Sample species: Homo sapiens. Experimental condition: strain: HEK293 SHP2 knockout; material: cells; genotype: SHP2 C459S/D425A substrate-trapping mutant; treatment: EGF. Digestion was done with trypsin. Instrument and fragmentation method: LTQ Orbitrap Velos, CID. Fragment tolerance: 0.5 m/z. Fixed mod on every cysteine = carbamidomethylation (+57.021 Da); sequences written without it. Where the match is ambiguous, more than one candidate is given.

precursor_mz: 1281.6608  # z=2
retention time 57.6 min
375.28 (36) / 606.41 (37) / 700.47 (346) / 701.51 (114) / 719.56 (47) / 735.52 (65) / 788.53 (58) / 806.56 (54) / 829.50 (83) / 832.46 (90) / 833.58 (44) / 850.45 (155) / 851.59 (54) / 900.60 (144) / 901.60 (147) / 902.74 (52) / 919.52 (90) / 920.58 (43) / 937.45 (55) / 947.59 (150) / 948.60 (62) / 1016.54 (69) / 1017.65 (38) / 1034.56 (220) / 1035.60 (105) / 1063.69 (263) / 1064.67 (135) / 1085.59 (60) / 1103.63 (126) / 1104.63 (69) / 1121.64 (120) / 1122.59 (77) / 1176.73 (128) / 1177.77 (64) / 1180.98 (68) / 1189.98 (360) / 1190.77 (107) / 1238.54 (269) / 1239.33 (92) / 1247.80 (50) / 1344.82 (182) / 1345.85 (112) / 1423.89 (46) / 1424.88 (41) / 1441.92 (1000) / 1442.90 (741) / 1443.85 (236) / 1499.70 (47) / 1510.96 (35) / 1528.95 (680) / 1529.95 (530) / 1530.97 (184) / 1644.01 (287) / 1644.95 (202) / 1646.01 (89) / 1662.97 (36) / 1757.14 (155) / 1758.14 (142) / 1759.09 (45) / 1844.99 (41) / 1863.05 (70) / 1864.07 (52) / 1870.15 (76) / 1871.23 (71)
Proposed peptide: SPPGPQELLDSPPALYAEPLDSLR
Reliability: firm
Molecular formula: C115H180N28O38
Mass error: +2.2 ppm
Explained intensity: 78%
Bond coverage: 15 of 23
Source protein: Docking protein 1 (DOK1, Q99704)
Precursor neutral mass: 2561.307 Da
Termini: one end was not made by the enzyme
Explained peaks:
375.28 (36) "y3" / 606.41 (37) "unknown" / 700.47 (346) "y6" / 701.51 (114) "y6+i" / 719.56 (47) "unknown" / 735.52 (65) "unknown" / 788.53 (58) "b8-H2O" / 806.56 (54) "b8" / 829.50 (83) "y7" / 832.46 (90) "unknown" / 833.58 (44) "unknown" / 850.45 (155) "unknown" / 851.59 (54) "unknown" / 900.60 (144) "y8" / 901.60 (147) "b9-H2O" / 902.74 (52) "b9-H2O+i" / 919.52 (90) "b9" / 920.58 (43) "b9+i" / 937.45 (55) "unknown" / 947.59 (150) "unknown" / 948.60 (62) "unknown" / 1016.54 (69) "b10-H2O" / 1017.65 (38) "unknown" / 1034.56 (220) "b10" / 1035.60 (105) "b10+i" / 1063.69 (263) "y9" / 1064.67 (135) "y9+i" / 1085.59 (60) "unknown" / 1103.63 (126) "b11-H2O" / 1104.63 (69) "unknown" / 1121.64 (120) "b11" / 1122.59 (77) "b11+i" / 1176.73 (128) "y10" / 1177.77 (64) "y10+i" / 1180.98 (68) "unknown" / 1189.98 (360) "y22²⁺" / 1190.77 (107) "unknown" / 1238.54 (269) "y23²⁺" / 1239.33 (92) "unknown" / 1247.80 (50) "y11" / 1344.82 (182) "y12" / 1345.85 (112) "y12+i" / 1423.89 (46) "y13-H2O" / 1424.88 (41) "unknown" / 1441.92 (1000) "y13" / 1442.90 (741) "y13+i" / 1443.85 (236) "unknown" / 1499.70 (47) "unknown" / 1510.96 (35) "y14-H2O" / 1528.95 (680) "y14" / 1529.95 (530) "y14+i" / 1530.97 (184) "unknown" / 1644.01 (287) "y15" / 1644.95 (202) "unknown" / 1646.01 (89) "unknown" / 1662.97 (36) "b16" / 1757.14 (155) "y16" / 1758.14 (142) "y16+i" / 1759.09 (45) "unknown" / 1844.99 (41) "b18-H2O" / 1863.05 (70) "b18" / 1864.07 (52) "b18+i" / 1870.15 (76) "y17" / 1871.23 (71) "y17+i"